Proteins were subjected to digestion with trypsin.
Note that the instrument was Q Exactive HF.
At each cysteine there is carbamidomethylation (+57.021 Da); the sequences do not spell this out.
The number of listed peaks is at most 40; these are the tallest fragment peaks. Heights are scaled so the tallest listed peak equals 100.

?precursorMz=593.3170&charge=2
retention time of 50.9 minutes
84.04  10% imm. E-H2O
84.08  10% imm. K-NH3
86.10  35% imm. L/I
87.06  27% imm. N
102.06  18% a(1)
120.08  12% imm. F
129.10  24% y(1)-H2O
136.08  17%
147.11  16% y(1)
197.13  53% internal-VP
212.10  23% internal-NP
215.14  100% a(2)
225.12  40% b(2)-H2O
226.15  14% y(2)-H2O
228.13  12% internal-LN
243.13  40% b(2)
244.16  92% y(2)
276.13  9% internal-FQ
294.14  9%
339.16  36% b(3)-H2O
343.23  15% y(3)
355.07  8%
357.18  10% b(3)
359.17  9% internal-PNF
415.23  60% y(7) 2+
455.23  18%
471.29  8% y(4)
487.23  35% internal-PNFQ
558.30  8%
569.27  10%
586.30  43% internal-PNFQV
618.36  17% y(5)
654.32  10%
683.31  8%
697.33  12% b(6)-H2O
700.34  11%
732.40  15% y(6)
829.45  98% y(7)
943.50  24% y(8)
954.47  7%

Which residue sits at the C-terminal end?
Lysine [K].

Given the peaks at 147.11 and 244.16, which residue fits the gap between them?
Taking the difference yields 97.05, in agreement with proline (P), residue mass 97.05.

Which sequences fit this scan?
ELNPNFQVPK
Probability: 99%

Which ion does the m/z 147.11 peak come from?
The peak at m/z 147.11 comes from y(1), that is, the last residue (K), charge 1+.

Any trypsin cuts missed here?
Missed sites: 0.

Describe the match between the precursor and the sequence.
+0.4 ppm, based on a calculated m/z of 593.3168.

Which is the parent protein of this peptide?
Asparagine--tRNA ligase, cytoplasmic (100117945, A0A7M7Q0Y8), residues 383 to 392.